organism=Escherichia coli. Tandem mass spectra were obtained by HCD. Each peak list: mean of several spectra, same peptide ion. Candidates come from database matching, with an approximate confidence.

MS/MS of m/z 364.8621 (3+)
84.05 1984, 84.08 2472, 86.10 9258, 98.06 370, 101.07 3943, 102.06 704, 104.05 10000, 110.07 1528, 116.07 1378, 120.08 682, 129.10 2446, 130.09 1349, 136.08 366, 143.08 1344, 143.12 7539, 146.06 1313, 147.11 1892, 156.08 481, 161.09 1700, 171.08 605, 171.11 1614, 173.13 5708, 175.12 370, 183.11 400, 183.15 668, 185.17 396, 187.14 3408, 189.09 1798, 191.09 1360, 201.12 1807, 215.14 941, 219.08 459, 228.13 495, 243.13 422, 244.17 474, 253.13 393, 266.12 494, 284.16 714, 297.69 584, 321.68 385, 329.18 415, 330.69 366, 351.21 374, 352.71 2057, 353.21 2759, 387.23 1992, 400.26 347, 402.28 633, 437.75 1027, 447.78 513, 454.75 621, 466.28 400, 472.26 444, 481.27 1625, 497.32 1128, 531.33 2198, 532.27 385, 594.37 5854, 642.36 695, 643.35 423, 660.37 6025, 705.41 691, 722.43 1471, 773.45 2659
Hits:
1. MSTIEERVK - 0.99
Modifications: none; Chemical formula: C45H81N13O16S; Calculated mass: 1091.5645 Da; Share of listed intensity explained: 46%; Bonds covered: 7 of 8; Order not shown by the fragments: R7-V8
Ions assigned:
84.05 → immonium E-H2O
84.08 → immonium K-NH3
86.10 → immonium L/I
102.06 → immonium E
104.05 → immonium M
129.10 → y(1)-H2O
130.09 → y(1)-NH3
147.11 → y(1)
191.09 → a(2)
219.08 → b(2)
321.68 → y(5)-H2O 2+
330.69 → y(5) 2+
387.23 → y(6) 2+
402.28 → y(3)
437.75 → y(7) 2+
472.26 → y(8)-H2O 2+
481.27 → y(8) 2+
531.33 → y(4)
642.36 → y(5)-H2O
643.35 → y(5)-NH3
660.37 → y(5)
773.45 → y(6)